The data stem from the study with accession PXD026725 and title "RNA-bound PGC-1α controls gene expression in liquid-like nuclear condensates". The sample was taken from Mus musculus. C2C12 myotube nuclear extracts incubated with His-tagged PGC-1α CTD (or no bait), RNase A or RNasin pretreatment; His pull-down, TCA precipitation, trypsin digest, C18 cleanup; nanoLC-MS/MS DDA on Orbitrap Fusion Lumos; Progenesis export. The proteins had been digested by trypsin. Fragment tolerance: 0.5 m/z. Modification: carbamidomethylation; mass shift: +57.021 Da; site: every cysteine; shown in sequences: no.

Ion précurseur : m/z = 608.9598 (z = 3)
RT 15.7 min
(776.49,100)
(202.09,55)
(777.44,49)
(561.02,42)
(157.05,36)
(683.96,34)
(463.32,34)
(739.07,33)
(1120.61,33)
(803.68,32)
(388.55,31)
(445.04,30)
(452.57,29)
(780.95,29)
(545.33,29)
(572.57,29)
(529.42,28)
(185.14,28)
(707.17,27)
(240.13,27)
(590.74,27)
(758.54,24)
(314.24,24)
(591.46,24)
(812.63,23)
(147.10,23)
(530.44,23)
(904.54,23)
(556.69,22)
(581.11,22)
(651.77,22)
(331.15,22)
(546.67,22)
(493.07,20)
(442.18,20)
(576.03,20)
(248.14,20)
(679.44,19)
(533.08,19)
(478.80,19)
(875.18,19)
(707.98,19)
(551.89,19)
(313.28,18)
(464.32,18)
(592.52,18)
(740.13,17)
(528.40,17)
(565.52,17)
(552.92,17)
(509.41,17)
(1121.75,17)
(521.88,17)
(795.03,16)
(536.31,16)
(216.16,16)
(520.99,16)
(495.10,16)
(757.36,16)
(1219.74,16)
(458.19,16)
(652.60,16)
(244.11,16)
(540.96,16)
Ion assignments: y1 147.10; b2-NH3 185.14; b2 202.09; y2 248.14; b3 331.15; b4-NH3 442.18; y4 463.32; y10^2 561.02; y6 679.44; y12^2 683.96; y13-H2O^2 739.07; y7 776.49; y7 13C 777.44; y14^2 812.63; y8 904.54; y10 1120.61; y10 13C 1121.75; y11 1219.74
Peptide call: SNEQM(+15.99)VSEKPSESKTK, probability 99%
Chemical formula: C73H125N21O31S; Calculated monoisotopic mass: 1823.8571 Da; Precursor error: +0.3 ppm; Source protein: Calpastatin (Cast, P51125); Protein positions: 165-180; Protein's organism: Mus musculus; Order not shown by the fragments: S1-N2, S7-E8, S11-E12, S13-K14